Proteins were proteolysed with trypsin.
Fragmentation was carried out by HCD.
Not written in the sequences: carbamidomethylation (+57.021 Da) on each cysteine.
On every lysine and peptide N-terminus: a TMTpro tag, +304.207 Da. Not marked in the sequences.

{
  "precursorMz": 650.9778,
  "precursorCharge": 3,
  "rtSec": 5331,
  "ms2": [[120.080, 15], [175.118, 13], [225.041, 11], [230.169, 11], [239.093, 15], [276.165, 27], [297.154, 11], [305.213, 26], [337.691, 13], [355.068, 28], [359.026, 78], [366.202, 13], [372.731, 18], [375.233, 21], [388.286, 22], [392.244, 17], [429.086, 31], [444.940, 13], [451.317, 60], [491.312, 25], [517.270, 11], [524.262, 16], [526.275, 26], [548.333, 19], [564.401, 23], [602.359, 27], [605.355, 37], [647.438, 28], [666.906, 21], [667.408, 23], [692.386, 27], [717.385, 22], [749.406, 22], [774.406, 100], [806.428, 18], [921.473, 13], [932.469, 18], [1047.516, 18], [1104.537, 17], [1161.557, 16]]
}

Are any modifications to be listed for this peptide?
Yes. Mods: phosphorylation on S9.

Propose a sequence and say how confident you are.
- SVGGSGGGS(+79.97)FGDNLVTR (prob. 99%)

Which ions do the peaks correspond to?
- 175.12: y1
- 276.17: y2
- 375.23: y3
- 602.36: y5
- 717.39: y6
- 774.41: y7
- 921.47: y8
- 392.24: b1
- 491.31: b2
- 548.33: b3
- 605.36: b4
- 692.39: b5
- 749.41: b6
- 806.43: b7
- 1047.52: y10-H3PO4
- 524.26: y10-H3PO4^2
- 1104.54: y11-H3PO4
- 1161.56: y12-H3PO4
- 932.47: b9-H3PO4
- 120.08: imm(F)
- 305.21: intact tag

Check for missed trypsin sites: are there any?
None present.

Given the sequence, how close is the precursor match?
The theoretical m/z is 650.9796, which gives an error of -2.7 ppm.